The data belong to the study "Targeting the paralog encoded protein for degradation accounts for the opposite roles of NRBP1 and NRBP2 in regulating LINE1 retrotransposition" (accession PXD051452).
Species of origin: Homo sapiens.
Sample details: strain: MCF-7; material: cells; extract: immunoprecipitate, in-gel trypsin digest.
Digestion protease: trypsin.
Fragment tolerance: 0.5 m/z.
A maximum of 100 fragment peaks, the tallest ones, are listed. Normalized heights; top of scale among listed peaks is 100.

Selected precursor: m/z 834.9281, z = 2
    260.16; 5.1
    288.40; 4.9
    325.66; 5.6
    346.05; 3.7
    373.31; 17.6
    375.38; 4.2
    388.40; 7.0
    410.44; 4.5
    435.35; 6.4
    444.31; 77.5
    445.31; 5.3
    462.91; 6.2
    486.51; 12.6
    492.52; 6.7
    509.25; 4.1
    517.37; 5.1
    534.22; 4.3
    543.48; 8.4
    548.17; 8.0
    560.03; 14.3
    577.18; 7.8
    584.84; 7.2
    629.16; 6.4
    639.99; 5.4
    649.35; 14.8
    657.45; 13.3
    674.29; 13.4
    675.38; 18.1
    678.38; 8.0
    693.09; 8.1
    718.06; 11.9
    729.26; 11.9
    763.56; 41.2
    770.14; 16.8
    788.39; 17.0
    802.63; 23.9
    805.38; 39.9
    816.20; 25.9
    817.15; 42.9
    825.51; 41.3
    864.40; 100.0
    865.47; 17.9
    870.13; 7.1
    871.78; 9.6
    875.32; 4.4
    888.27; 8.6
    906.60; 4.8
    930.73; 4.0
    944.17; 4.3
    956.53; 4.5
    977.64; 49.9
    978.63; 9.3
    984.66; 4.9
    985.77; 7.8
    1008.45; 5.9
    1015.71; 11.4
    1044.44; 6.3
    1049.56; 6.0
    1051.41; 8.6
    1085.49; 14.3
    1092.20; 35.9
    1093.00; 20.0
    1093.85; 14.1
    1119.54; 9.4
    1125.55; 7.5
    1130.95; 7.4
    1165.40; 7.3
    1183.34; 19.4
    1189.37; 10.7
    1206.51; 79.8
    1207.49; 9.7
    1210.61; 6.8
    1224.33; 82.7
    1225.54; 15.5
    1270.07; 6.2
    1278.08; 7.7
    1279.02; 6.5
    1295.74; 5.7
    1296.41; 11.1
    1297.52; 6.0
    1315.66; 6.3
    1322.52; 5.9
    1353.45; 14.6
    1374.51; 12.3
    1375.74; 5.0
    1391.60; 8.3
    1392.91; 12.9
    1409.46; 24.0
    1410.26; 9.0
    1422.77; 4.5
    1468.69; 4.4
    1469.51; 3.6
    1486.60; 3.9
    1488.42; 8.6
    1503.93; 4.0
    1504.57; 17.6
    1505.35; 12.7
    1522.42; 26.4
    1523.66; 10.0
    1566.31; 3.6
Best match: LSDFNDITNM[+31.9898]LLLK (0.90)
Modified residues: dioxidation on M10; Elemental formula: C73H121N17O25S; Precursor error: -1.4 ppm; Protein match: DNA-dependent protein kinase catalytic subunit (PRKDC, P78527); Location: 3656-3669; Protein's organism: Homo sapiens; Residues the ladder does not order: L1-S2
Fragment ions: 260.16 is y2 | 373.31 is y3 | 486.51 is y4 | 560.03 is b5-NH3 | 577.18 is b5 | 649.35 is y5 | 674.29 is b6-H2O | 763.56 is y6 | 788.39 is b7-NH3 | 805.38 is b7 | 825.51 is parent-H2O++ | 864.40 is y7 | 865.47 is y7 iso1 | 888.27 is b8-H2O | 977.64 is y8 | 978.63 is y8 iso1 | 1092.20 is y9 | 1165.40 is b10-H2O | 1183.34 is b10 | 1206.51 is y10 | 1207.49 is y10 iso1 | 1296.41 is b11 | 1297.52 is b11 iso1 | 1353.45 is y11 | 1391.60 is b12-H2O | 1409.46 is b12 | 1468.69 is y12 | 1469.51 is y12 iso1 | 1504.57 is b13-H2O | 1522.42 is b13